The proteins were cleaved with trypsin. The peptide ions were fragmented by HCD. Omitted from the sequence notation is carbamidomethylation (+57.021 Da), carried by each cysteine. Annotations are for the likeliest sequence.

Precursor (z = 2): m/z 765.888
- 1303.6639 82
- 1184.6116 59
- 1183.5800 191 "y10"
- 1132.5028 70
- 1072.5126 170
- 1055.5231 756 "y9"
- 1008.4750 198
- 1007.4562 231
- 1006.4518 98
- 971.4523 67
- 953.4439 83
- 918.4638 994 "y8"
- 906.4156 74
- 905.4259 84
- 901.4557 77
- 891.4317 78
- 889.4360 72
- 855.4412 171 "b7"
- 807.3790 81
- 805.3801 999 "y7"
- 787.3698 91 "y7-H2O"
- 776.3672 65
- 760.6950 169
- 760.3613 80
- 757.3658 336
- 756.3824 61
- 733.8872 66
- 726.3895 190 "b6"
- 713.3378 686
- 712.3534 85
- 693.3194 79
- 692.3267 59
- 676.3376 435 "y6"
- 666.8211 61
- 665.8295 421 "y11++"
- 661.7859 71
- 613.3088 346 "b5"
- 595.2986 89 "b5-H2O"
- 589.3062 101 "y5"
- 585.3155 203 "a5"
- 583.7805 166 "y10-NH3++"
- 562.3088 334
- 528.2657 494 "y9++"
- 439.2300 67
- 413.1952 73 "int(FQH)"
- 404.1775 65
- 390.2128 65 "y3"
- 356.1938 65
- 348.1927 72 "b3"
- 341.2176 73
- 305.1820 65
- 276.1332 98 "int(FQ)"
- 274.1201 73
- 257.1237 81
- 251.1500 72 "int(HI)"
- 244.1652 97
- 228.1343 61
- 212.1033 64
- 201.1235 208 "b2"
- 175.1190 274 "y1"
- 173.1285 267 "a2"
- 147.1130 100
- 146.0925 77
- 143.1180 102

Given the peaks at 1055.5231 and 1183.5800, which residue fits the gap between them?
Gap of 128.0569 observed, consistent with residue mass 128.0586 for glutamine (Q).

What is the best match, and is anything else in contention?
- SIFQHIQ(+0.98)SAQSQR (very high)

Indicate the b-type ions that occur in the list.
b2, b3, b5, b6 and b7.

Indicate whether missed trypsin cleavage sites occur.
It has none.

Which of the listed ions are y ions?
y1, y3, y5, y6, y7, y8, y9, y10 and y11.